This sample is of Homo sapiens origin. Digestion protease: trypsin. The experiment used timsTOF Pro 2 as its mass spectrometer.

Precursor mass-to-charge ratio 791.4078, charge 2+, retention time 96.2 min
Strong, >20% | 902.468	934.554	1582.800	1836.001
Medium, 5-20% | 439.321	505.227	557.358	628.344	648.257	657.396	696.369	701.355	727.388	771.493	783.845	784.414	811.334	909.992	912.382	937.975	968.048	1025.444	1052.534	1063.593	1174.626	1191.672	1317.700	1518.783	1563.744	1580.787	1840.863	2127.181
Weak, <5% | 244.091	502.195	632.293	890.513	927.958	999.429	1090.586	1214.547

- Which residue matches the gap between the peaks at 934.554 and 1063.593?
  The observed gap, 129.039, agrees with the residue mass of glutamate (E), 129.043.

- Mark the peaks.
  557.358 -> y5+ | 771.493 -> y7+ | 934.554 -> y8+ | 1063.593 -> y9+ | 1191.672 -> y10+ | 244.091 -> b3+ | 648.257 -> b6+ | 811.334 -> b7+ | 912.382 -> b8+ | 1025.444 -> b9+ | 1174.626 -> y10-NH3+ | 502.195 -> b5-NH3+

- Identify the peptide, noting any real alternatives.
  N[Deamidated]AGFQEYTIPITVK
Posterior probability: 0.95

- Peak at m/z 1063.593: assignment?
  m/z 1063.593 represents y9+, namely the last 9 residues (EYTIPITVK), charge 1+.

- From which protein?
  Desmocollin-3 (DSC3, Q14574), residues 640 to 653.

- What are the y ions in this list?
  y5, y7, y8, y9 and y10.

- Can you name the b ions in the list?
  b3, b6, b7, b8 and b9.